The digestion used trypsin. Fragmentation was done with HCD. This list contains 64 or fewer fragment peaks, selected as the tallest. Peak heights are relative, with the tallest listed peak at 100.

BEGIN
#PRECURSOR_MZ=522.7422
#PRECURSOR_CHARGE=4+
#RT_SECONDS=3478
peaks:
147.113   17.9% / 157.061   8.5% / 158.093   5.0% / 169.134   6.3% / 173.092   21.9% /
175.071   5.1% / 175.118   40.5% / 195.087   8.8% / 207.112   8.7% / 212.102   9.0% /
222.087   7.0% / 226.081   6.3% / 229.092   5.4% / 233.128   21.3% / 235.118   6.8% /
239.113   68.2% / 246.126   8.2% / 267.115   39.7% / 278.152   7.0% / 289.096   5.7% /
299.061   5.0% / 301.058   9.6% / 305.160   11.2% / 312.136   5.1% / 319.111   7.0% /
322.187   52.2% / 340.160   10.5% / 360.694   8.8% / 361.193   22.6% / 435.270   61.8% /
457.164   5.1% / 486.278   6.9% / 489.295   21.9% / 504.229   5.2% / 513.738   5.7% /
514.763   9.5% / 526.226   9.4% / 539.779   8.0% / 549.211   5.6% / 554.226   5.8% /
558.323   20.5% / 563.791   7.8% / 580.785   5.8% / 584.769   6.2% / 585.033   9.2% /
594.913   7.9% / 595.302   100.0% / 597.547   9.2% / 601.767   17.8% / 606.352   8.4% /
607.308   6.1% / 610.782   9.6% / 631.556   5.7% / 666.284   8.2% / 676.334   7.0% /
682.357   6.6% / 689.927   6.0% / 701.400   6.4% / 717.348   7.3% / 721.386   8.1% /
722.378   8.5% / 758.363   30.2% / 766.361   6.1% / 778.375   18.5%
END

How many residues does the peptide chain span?
It contains 16 residues.

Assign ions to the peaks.
175.118 is y1, 322.187 is y2, 435.270 is y3, 595.302 is y4, 758.363 is y5, 239.113 is b2, 340.160 is b3, 526.226 is b5, 601.767 is b10^2+, 158.093 is y1-NH3, 305.160 is y2-NH3, 289.096 is internal QC(cam), 549.211 is internal PYQC(cam)

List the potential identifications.
1) THTGEKPYQC(cam)QYC(cam)IFR (0.99)

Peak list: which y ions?
y1, y2, y3, y4 and y5.

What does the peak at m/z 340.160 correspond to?
m/z 340.160 corresponds to b3, i.e. the first 3 residues (THT), charge 1+.